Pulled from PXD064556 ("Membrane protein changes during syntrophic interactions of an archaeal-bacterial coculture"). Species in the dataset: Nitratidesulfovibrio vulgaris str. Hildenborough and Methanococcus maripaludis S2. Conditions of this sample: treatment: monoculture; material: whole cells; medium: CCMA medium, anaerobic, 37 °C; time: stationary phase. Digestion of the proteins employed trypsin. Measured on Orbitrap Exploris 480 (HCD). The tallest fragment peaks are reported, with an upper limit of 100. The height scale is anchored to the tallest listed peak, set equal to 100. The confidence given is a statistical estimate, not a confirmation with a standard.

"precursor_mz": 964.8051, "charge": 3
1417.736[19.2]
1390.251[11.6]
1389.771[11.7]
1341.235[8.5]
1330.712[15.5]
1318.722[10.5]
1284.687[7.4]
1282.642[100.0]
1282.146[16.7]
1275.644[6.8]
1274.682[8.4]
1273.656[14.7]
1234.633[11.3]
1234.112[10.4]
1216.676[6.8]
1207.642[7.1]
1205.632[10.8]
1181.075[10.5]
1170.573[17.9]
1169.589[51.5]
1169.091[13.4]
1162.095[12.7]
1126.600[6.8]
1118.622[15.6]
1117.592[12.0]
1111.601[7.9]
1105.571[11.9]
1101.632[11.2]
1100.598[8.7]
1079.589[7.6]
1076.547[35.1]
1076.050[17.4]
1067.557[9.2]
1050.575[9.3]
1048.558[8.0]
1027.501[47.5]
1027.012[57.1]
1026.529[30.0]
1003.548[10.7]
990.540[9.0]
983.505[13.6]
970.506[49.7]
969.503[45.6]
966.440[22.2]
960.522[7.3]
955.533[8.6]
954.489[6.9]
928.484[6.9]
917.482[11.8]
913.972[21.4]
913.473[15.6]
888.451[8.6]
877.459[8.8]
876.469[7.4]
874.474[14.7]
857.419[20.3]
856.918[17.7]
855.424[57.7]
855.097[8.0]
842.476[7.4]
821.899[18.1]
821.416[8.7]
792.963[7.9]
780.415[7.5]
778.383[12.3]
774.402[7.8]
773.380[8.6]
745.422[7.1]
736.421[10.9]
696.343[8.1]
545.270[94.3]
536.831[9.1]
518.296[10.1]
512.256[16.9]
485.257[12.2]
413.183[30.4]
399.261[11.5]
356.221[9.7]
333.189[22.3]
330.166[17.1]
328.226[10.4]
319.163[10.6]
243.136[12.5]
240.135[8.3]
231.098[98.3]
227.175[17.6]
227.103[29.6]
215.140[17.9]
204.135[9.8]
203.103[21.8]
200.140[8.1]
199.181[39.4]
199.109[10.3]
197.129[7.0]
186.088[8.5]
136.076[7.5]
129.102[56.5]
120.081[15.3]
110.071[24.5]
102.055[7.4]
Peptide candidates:
#1 TEVPEWVSMSAEDIEAKIVEMAKDGK, 99%
Elemental formula: C125H202N30O44S2; Calculated mass: 2891.3933 Da; Mass error: +0.1 ppm; Explained intensity: 24%; Cleavages seen: 14 of 25; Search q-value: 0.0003; Protein: Small ribosomal subunit protein uS15 (rps15, Q6LWX5); Observed mass: 2891.393 Da
Fragment assignments:
102.055,imm(E)
129.102,y1-H2O
203.103,a2
204.135,y2
231.098,b2
319.163,y3
330.166,b3
518.296,y5
778.383,y7
855.097,y23(3+)
877.459,y8
917.482,y17(2+)
990.540,y9
1026.529,y19(2+)
1076.050,y20(2+)
1076.547,y20(2+) M+1
1100.598,y10-H2O
1118.622,y10
1169.091,y21(2+)
1282.146,y23(2+)
1318.722,y12